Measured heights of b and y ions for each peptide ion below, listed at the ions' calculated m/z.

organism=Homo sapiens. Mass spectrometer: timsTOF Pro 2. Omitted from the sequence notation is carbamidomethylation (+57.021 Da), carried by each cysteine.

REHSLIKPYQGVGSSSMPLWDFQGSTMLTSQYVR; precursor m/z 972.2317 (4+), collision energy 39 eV
* 274.19 [28] [y2]
* 432.76 [25] [b7++]
* 433.74 [34] [y7++]
* 437.25 [10] [y3]
* 565.31 [14] [y4]
* 621.81 [26] [y11++]
* 652.34 [67] [y5]
* 655.35 [26] [b11++]
* 685.84 [23] [y12++]
* 704.89 [42] [b12++]
* 733.40 [34] [b13++]
* 753.39 [100] [y6]
* 759.37 [28] [y13++]
* 816.89 [23] [y14++]
* 820.43 [26] [b15++]
* 863.95 [22] [b16++]
* 864.51 [17] [b7]
* 866.47 [30] [y7]
* 909.93 [34] [y15++]
* 929.47 [42] [b17++]
* 997.51 [20] [y8]
* 1015.00 [15] [y17++]
* 1034.54 [32] [b19++]
* 1080.52 [18] [y18++]
* 1098.56 [24] [y9]
* 1124.03 [45] [y19++]
* 1127.58 [27] [b20++]
* 1185.09 [20] [b21++]
* 1185.59 [30] [y10]
* 1242.61 [43] [y11]
* 1252.68 [22] [b10]
* 1258.62 [20] [b22++]
* 1351.16 [19] [b24++]
* 1370.67 [13] [y12]
* 1381.65 [21] [y25++]
* 1445.20 [10] [b26++]
* 1511.71 [17] [y27++]

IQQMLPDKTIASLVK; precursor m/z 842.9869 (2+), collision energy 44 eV
* 246.18 [18] [y2]
* 370.21 [56] [b3]
* 446.30 [46] [y4]
* 501.25 [47] [b4]
* 517.33 [46] [y5]
* 614.33 [65] [b5]
* 630.42 [44] [y6]
* 711.39 [62] [b6]
* 731.47 [41] [y7]
* 859.56 [61] [y8]
* 954.51 [34] [b8]
* 1055.56 [40] [b9]
* 1071.64 [100] [y10]
* 1184.72 [43] [y11]
* 1315.77 [27] [y12]
* 1326.71 [32] [b12]
* 1443.82 [82] [y13]

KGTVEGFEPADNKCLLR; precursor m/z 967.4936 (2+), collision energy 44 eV
* 515.28 [59] [b5]
* 719.37 [100] [b7]
* 803.46 [99] [y6]
* 848.41 [90] [b8]
* 1016.50 [14] [b10]
* 1086.57 [51] [y9]

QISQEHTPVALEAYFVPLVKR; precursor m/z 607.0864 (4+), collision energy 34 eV
* 511.31 [62] [y8++]
* 546.83 [48] [y9++]
* 612.42 [72] [y5]
* 667.34 [19] [b12++]
* 702.86 [63] [b13++]
* 711.49 [100] [y6]
* 824.39 [28] [b7]
* 858.56 [28] [y7]
* 921.44 [25] [b8]
* 1021.62 [40] [y8]
* 1091.55 [16] [b10]
* 1092.66 [36] [y9]
* 1334.78 [7] [y11]

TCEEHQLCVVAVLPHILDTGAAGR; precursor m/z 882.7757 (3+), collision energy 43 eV
* 431.24 [8] [y5]
* 505.77 [16] [y10++]
* 529.71 [17] [b8++]
* 532.28 [7] [y6]
* 554.30 [100] [y11++]
* 579.24 [20] [b9++]
* 610.84 [16] [y12++]
* 628.77 [28] [b10++]
* 647.31 [17] [y7]
* 657.23 [20] [b5]
* 660.38 [15] [y13++]
* 664.29 [35] [b11++]
* 695.89 [11] [y14++]
* 713.83 [16] [b12++]
* 745.43 [15] [y15++]
* 760.39 [17] [y8]
* 770.37 [14] [b13++]
* 785.29 [9] [b6]
* 794.96 [12] [y16++]
* 818.89 [7] [b14++]
* 873.48 [11] [y9]
* 874.98 [7] [y17++]
* 887.42 [13] [b15++]
* 898.37 [11] [b7]
* 931.52 [14] [y18++]
* 943.97 [12] [b16++]
* 995.55 [2] [y19++]
* 1000.51 [13] [b17++]
* 1010.54 [11] [y10]
* 1058.02 [22] [b18++]
* 1058.40 [13] [b8]
* 1064.08 [15] [y20++]
* 1107.59 [25] [y11]
* 1157.47 [10] [b9]
* 1220.67 [7] [y12]
* 1256.54 [15] [b10]
* 1327.58 [11] [b11]
* 1426.65 [7] [b12]
* 1539.73 [7] [b13]

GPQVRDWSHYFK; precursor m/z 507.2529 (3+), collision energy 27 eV
* 283.14 [73] [b3]
* 294.18 [45] [y2]
* 434.21 [65] [y6++]
* 491.72 [6] [y7++]
* 532.26 [55] [b9++]
* 538.31 [85] [b5]
* 569.78 [100] [y8++]
* 594.30 [66] [y4]
* 613.79 [63] [b10++]
* 619.31 [85] [y9++]
* 653.34 [28] [b6]
* 681.34 [31] [y5]
* 683.34 [71] [y10++]
* 926.45 [6] [b8]
* 982.44 [45] [y7]

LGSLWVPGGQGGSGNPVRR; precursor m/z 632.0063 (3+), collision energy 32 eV
* 171.11 [2] [b2]
* 258.14 [26] [b3]
* 331.22 [13] [y2]
* 371.23 [29] [b4]
* 450.24 [33] [y9++]
* 542.78 [23] [y11++]
* 557.31 [36] [b5]
* 571.29 [28] [y12++]
* 619.82 [100] [y13++]
* 656.38 [13] [b6]
* 669.36 [67] [y14++]
* 762.39 [50] [y15++]
* 818.94 [18] [y16++]
* 862.45 [12] [y17++]
* 890.96 [41] [y18++]
* 1027.54 [14] [y10]
* 1141.58 [12] [y12]
* 1238.63 [14] [y13]